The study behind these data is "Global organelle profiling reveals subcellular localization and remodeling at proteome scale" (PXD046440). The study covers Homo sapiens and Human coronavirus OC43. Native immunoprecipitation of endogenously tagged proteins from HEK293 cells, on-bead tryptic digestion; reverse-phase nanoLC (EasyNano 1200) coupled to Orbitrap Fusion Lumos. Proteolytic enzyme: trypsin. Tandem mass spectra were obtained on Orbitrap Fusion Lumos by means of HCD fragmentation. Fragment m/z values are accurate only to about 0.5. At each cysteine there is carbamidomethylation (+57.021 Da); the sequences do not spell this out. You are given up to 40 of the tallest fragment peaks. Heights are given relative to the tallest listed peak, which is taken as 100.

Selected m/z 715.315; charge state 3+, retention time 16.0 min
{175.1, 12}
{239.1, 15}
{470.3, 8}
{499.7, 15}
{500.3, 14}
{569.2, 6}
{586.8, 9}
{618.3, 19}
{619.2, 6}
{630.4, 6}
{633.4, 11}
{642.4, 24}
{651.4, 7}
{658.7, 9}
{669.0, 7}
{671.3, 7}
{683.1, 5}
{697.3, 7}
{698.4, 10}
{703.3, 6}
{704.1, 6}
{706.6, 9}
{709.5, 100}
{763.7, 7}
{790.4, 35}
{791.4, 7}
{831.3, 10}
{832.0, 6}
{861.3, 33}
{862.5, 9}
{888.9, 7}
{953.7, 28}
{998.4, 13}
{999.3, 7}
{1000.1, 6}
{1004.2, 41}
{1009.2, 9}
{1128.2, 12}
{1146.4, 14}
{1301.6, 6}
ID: HTEDSLCSSEHAGDIQTTR
Estimated confidence: 99%
Alternative assignments: none close
Molecular formula: C84H134N28O36S | Monoisotopic mass: 2142.9236 Da | Explained intensity: 78% | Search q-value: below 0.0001 | Protein: Rho GTPase-activating protein SYDE2 (SYDE2, Q5VT97) | Location: 418-436 | Taxon: Homo sapiens | Measured neutral mass: 2142.923 Da | Order taken from the database: S5-C7, S8-E10, I15-T18
Assignments:
  175.1 y_1
  239.1 b_2
  499.7 y_9++
  618.3 y_5
  619.2 y_5 M+1
  633.4 b_11-H2O++
  642.4 b_11++ or y_12-H2O++
  651.4 y_12++
  697.3 b_13-H2O++
  706.6 b_13++
  709.5 precursor-H2O+++
  763.7 b_14++
  790.4 y_7
  791.4 y_7 M+1
  831.3 y_15++
  861.3 y_8
  862.5 y_8 M+1
  888.9 y_16++
  953.7 y_17++
  998.4 y_9
  999.3 y_9 M+1
  1004.2 y_18++
  1146.4 b_10
  1301.6 y_12